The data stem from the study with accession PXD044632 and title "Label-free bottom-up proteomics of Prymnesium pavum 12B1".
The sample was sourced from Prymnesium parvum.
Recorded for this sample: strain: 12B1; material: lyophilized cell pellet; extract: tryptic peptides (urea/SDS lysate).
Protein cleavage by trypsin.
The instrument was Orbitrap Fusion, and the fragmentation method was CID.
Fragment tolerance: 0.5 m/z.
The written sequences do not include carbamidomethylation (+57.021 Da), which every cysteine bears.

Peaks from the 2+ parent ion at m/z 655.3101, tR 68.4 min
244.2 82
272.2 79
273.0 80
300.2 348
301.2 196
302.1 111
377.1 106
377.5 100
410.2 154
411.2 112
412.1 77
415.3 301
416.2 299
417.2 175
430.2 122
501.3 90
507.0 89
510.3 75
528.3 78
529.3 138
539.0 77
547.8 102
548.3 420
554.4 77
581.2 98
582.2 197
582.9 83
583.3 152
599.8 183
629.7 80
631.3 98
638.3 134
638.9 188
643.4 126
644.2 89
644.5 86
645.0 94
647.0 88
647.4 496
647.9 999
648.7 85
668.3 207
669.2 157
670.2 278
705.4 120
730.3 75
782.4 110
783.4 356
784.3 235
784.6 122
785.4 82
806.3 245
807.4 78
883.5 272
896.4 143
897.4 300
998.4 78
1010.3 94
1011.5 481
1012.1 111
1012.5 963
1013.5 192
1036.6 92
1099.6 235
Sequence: LWDLNSGM[Oxidation]TTR
ID confidence: probable
Modifications: oxidation on M8 | Formula: C55H88N16O19S | Calculated mass: 1308.6132 Da | Matched intensity: 12% | Organism: Prymnesium parvum | Precursor neutral mass: 1308.606 Da | Order not shown by the fragments: L1-W2, G7-M8, T9-R11
Labelled peaks: y(3) at 377.1, y(5) at 581.2, y(6) at 668.3, y(7) at 782.4, b(2) at 300.2, b(3) at 415.3, b(4) at 528.3, b(4)-H2O at 510.3, a(2) at 272.2